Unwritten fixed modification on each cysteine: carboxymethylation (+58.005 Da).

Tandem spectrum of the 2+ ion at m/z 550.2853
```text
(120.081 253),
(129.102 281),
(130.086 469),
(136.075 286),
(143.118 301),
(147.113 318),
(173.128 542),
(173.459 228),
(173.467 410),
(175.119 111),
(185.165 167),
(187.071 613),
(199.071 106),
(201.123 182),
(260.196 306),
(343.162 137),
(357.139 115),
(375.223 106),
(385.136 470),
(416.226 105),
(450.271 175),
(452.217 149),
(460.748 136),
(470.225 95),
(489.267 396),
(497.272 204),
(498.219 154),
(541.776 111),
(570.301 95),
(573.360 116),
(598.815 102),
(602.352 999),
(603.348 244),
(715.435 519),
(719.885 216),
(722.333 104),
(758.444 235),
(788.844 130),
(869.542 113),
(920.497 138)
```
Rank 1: [-17.0265]-QSGEILNDIK
Reliability: very strong
Close rivals: none in contention
Modified residues: cyclisation to pyroglutamate on the N-terminus
Chemical formula: C47H78N12O18
Matched peaks: y5 (602.352), y6 (715.435), b4 (385.136), y1-NH3 (130.086), y4 (489.267), y1 (147.113), y2 (260.196), y1-H2O (129.102), b5 (498.219), LND internal (343.162), a4 (357.139), prec-NH3²⁺ (541.776), y3 (375.223), b2 (199.071), a5 (470.225)

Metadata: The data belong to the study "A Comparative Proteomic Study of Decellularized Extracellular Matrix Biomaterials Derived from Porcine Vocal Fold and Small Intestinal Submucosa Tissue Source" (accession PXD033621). Species sampled: Sus scrofa. The protease used was trypsin. Spectra from Orbitrap Fusion.